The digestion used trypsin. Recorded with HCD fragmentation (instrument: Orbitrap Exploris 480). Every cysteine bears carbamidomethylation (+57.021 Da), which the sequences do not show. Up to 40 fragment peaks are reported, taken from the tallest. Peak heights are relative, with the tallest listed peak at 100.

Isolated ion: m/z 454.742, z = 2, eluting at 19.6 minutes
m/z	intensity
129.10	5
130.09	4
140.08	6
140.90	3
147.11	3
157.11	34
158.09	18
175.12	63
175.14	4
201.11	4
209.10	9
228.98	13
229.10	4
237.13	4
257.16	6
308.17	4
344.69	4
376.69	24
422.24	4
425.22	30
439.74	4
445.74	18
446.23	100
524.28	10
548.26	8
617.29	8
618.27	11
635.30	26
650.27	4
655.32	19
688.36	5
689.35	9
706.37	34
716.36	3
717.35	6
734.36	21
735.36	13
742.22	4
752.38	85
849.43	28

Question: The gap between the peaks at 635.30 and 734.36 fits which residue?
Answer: The interval measures 99.06 and matches valine (V), residue mass 99.07.

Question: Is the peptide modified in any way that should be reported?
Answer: No, there is none to report.

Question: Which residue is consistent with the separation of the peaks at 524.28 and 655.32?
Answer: Subtraction gives 131.04, which matches the residue mass of methionine (M) (131.04).

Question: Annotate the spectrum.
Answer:
mz,ion
175.12,y1
524.28,y4
655.32,y5
752.38,y6
376.69,y6(2+)
548.26,b4
635.30,b5
734.36,b6
157.11,y1-H2O
158.09,y1-NH3
257.16,y2-NH3
735.36,y6-NH3
237.13,b2-NH3
617.29,b5-H2O
618.27,b5-NH3
716.36,b6-H2O
717.35,b6-NH3
706.37,a6
445.74,parent-H2O(2+)
446.23,parent-NH3(2+)
201.11,PM-CO internal
229.10,PM internal

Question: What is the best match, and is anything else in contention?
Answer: RPMYSVR
Probability correct: 99%
Other contenders: n/a

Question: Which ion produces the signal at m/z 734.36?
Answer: m/z 734.36 represents b6, namely the first 6 residues (RPMYSV), charge 1+.

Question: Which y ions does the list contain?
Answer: y1, y4, y5 and y6.

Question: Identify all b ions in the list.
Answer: b4, b5 and b6.

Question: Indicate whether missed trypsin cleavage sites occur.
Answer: No, none.